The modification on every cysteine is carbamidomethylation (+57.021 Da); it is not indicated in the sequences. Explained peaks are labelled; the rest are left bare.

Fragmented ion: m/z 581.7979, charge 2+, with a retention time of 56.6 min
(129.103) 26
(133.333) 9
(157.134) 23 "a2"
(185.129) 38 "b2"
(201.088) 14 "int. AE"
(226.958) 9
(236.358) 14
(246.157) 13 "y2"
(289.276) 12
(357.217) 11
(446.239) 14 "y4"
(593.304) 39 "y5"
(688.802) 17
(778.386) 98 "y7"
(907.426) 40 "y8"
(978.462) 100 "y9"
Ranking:
* LAAEGQFAEAR (prob. 0.99)
Molecular formula: C50H79N15O17 | Monoisotopic mass: 1161.5778 Da | Mass error: +2.9 ppm | Bonds covered: 6 of 10 | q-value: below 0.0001 | Residues the ladder does not order: L1-A2, G5-Q6, A8-E9, A10-R11

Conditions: Species: Salmonella enterica subsp. enterica serovar Typhimurium str. 14028S. Recorded for this sample: strain: 14028s (NCTC 12023); genotype: wild type; material: whole cell lysate; treatment: growth temperature 20 °C; medium: LB medium. Proteolysis: trypsin. Data were collected on Q Exactive.